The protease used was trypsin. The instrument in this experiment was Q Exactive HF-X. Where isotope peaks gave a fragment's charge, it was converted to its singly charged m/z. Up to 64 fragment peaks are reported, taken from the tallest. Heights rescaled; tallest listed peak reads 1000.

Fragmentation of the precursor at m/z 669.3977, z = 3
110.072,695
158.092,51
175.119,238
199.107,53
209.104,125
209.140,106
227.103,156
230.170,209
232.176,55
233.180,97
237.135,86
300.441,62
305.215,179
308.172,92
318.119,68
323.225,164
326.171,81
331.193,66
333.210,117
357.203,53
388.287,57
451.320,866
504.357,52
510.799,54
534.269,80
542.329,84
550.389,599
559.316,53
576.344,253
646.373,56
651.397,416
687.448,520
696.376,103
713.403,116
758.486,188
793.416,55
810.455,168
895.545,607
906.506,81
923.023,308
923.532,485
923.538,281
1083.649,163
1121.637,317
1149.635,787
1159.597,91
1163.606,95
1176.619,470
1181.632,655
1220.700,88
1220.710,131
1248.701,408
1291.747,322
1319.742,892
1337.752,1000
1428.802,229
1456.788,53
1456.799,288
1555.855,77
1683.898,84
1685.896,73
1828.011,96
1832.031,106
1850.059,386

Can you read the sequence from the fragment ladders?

For the precursor at m/z 669.3977 in charge state 3+, the neutral mass is 2005.171 Da.

For the y series, read from the C-terminus and start from water plus a proton (19.018):
y1 451.320: +432.302 = K(+304.21)
y2 550.389: +99.069 = V
y3 687.448: +137.059 = H
y4 758.486: +71.038 = A
y? 1083.649: +325.163 = an unassigned stretch
Final y -> MH+: 922.53 = an unassigned stretch

b series read N-terminus first; origin at a proton (1.007):
b2 576.344: +575.337 = a gap that could be D + R, after taking off the terminal +304.21
b3 713.403: +137.059 = H
b4 810.455: +97.052 = P
b5 923.538: +113.083 = L/I
b7 1149.635: +226.097 = a gap that could be E + P
b8 1248.701: +99.066 = V
b9 1319.742: +71.041 = A
b10 1456.799: +137.057 = H
b11 1555.855: +99.056 = V
Between the last b ion and the whole peptide (MH+ - H2O): 432.31 = K(+304.21)

These steps get as far as <575.337>HPL<226.097>VAHVK(tmtpro), leaving the gaps open. Any L could be I.

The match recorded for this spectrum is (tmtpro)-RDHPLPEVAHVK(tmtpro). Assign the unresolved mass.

Gap 575.337 -> (tmtpro)-RD (575.335)
Gap 226.097 -> PE (226.095)
Calculated mass 2005.172 Da; observed 2005.171 Da.

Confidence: almost certain
Fragment annotation: 110.07 (Imm-H); 199.11 (int. PE-CO); 209.10 (int. AH); 209.14 (int. HV-CO); 227.10 (int. PE); 237.14 (int. HV); 305.22 (tag ion); 308.17 (int. VAH); 326.17 (int. PEV); 357.20 (b(3)++); 451.32 (y(1)); 510.80 (b(6)++); 534.27 (int. PEVAH); 542.33 (y(7)++); 550.39 (y(2)); 559.32 (b(2)-NH3); 576.34 (b(2)); 687.45 (y(3)); 696.38 (b(3)-NH3); 713.40 (b(3)); 758.49 (y(4)); 810.46 (b(4)); 895.55 (a(5)); 906.51 (b(5)-NH3); 923.54 (b(5)); 1083.65 (y(7)); 1121.64 (a(7)); 1149.64 (b(7)); 1220.71 (a(8)); 1248.70 (b(8)); 1291.75 (a(9)); 1319.74 (b(9)); 1428.80 (a(10)); 1456.80 (b(10)); 1555.86 (b(11))